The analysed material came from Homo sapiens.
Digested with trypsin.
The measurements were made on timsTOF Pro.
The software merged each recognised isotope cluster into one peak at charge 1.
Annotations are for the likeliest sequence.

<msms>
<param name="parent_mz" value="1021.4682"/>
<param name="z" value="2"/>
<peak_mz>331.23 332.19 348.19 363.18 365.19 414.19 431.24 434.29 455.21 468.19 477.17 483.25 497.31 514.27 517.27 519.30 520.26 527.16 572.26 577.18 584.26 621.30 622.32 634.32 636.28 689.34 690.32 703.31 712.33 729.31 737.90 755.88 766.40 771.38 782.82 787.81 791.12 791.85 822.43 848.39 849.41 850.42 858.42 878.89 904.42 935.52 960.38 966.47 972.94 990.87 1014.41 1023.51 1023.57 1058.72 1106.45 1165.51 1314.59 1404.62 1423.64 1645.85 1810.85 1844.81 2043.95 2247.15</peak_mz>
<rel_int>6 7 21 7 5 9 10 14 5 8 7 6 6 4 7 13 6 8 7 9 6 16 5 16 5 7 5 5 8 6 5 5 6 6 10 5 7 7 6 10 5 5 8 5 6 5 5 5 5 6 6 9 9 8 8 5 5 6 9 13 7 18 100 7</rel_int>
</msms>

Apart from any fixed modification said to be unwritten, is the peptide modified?
Modified: yes (carbamidomethylation on C5, carbamidomethylation on C8 and deamidation on N12).

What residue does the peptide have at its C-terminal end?
Residue: lysine (K).

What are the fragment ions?
331.23	y3
348.19	b3
519.30	y5
621.30	b5
634.32	y6
771.38	y7
782.82	y13-17^2
858.42	y8
904.42	y15^2
1165.51	y10
1404.62	y12-17

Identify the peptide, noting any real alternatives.
YALIC(+57.02)QQC(+57.02)FSHN(+0.98)GMALK
Match confidence: firm, 99%